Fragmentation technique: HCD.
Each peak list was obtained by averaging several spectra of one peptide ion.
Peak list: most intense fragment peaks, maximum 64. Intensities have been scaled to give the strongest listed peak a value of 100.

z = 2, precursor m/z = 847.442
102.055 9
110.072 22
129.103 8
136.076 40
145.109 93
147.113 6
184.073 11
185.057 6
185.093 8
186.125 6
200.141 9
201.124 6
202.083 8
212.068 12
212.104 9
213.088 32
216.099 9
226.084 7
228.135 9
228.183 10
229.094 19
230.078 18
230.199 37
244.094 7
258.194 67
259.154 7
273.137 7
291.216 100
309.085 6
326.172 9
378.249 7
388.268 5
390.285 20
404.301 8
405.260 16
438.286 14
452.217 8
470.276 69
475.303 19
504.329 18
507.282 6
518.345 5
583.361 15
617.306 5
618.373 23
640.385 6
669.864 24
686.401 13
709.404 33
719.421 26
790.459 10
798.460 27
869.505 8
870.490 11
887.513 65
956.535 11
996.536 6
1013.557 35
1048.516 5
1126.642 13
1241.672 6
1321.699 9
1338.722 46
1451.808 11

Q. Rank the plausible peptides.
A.
1) [iTRAQ4plex]-LPDIGS[Phospho]PATNNVK[iTRAQ4plex], 99%

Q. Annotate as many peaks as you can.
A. 291.22 = y1, 145.11 = whole tag, 470.28 = b3, 258.19 = b1, 887.51 = y7, 1338.72 = y12-H3PO4, 230.20 = a1, 1013.56 = y9-H3PO4, 709.40 = b6-H3PO4, 213.09 = int PD, 798.46 = prec-H3PO4++, 719.42 = y5, 669.86 = y12-H3PO4++, 618.37 = y4, 390.29 = y2, 229.09 = int NN, 504.33 = y3, 583.36 = b4, 1126.64 = y10-H3PO4, 870.49 = y7-NH3, 956.54 = y8-H3PO4, 790.46 = y6, 326.17 = int PDI, 216.10 = int TN, 869.51 = y7-H2O, 185.09 = int PD-CO, 507.28 = y9-H3PO4++, 640.39 = b5, 1241.67 = y11-H3PO4

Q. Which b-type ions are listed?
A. b1, b3, b4 and b5.

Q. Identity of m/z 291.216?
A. What appears at m/z 291.216 is y1, namely the last residue (K), charge 1+.

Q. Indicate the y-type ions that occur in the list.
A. y1, y2, y3, y4, y5, y6 and y7.